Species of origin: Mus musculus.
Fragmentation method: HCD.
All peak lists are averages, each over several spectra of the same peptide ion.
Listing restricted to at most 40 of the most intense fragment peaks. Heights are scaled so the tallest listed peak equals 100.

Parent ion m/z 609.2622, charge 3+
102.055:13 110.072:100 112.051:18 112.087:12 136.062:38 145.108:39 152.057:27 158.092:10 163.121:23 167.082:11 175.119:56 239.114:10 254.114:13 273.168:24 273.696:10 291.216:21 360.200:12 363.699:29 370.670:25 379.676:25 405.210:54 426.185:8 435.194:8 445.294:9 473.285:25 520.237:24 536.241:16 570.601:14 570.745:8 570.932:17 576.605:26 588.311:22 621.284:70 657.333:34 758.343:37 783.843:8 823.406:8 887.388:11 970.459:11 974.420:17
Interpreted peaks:
m/z 175.12: y1
m/z 405.21: y3
m/z 520.24: y4
m/z 621.28: y5
m/z 758.34: y6
m/z 379.68: y6^2
m/z 887.39: y7
m/z 974.42: y8
m/z 536.24: y9^2
m/z 273.17: b1
m/z 360.20: b2
m/z 473.29: b3
m/z 588.31: b4
m/z 158.09: y1-NH3
m/z 370.67: y6-H2O^2
m/z 435.19: y7-H2O^2
m/z 570.75: y10-H3PO4^2
m/z 657.33: b5-H3PO4
m/z 970.46: b8-H3PO4
m/z 445.29: a3
m/z 576.61: prec-H3PO4^3
m/z 239.11: HT internal
m/z 102.06: imm E
m/z 110.07: imm H
m/z 112.09: imm R-NH3
m/z 145.11: whole tag
Proposed peptide: (itraq4)-QSLDS(ph)PSEHTDTER
Assignment confidence: high
Chemical formula: C67[13C]3H113N21[15N]O33P | Matched intensity: 74% | Bond coverage: 12 of 13 | Protein match: POU domain, class 2, transcription factor 2 (Pou2f2, Q00196) | Organism: Mus musculus | Order not fixed by the main ion series: T12-E13